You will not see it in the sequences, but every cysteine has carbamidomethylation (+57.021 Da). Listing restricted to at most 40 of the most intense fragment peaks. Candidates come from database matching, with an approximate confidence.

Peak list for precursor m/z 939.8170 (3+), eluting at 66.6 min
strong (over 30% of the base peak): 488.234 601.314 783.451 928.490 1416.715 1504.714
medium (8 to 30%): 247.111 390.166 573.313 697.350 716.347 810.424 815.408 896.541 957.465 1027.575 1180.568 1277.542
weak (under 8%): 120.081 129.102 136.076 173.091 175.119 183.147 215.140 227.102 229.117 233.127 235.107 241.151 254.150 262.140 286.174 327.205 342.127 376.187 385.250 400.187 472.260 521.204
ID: TALVDAASVASLITTSECVIVDLPEDK (90%)
Elemental formula: C121H205N29O45S; Theoretical neutral mass: 2816.4365 Da; Matched intensity: 44%; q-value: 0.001; Protein match: Uncharacterized protein (PPAR00522_LOCUS16355, A0A7S0YJP8); Protein positions: 138-164; Stretches of unproven order: T1-A2, D5-T14, T15-C18, P24-E25, D26-K27
Assigned peaks: 262.140: y2, 488.234: y4, 601.314: y5, 716.347: y6, 815.408: y7, 928.490: y8, 1027.575: y9, 1504.714: y13, 173.091: b2, 286.174: b3, 385.250: b4, 129.102: y1-H2O, 810.424: b9-H2O, 215.140: IT internal, 227.102: PE internal, 229.117: DL internal, 342.127: PED internal, 472.260: CVIV internal

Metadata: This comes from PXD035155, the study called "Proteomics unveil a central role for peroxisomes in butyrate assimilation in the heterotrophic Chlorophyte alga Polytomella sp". The sample was taken from Polytomella sp. SAG 198.80. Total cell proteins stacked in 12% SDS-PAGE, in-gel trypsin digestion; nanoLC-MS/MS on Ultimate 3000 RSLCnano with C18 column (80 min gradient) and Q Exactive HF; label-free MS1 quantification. Sample details: strain: SAG 198.80; material: cells; medium: HBP medium with butyrate (1 gC/L); time: exponential growth phase. enzyme=trypsin. Acquisition instrument: Q Exactive HF.